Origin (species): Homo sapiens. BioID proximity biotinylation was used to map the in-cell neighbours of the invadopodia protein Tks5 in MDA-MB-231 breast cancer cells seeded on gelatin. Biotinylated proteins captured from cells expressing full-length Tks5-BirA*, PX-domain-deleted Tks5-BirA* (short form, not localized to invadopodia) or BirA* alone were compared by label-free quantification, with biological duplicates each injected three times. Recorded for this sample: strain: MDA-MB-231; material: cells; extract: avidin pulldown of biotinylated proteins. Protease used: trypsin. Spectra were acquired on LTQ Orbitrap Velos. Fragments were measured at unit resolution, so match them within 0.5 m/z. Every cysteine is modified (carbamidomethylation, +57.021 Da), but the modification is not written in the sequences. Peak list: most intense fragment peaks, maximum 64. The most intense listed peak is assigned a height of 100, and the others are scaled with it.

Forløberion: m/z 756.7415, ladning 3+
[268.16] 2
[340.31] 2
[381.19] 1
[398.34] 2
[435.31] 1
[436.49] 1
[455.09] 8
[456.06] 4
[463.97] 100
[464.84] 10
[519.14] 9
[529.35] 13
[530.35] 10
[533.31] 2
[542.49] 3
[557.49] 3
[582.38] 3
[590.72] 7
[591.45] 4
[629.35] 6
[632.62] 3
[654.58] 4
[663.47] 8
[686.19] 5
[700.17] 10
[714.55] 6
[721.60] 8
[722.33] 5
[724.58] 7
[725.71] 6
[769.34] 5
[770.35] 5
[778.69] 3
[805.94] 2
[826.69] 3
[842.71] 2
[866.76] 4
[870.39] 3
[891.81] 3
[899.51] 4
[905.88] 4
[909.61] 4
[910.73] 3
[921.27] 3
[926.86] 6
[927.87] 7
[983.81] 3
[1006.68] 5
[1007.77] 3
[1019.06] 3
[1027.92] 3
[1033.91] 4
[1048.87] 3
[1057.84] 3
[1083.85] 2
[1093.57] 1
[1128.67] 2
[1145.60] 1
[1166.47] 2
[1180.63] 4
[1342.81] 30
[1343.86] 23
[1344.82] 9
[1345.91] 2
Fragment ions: 463.97: y9^2; 519.14: y14^3; 529.35: y5; 700.17: y13^2; 714.55: b7; 909.61: y9-NH3; 1027.92: y19^2; 1342.81: b12; 1343.86: b12 M+1
Ranking:
  LTALAEDRPLFDGPSRPSVAR, 80%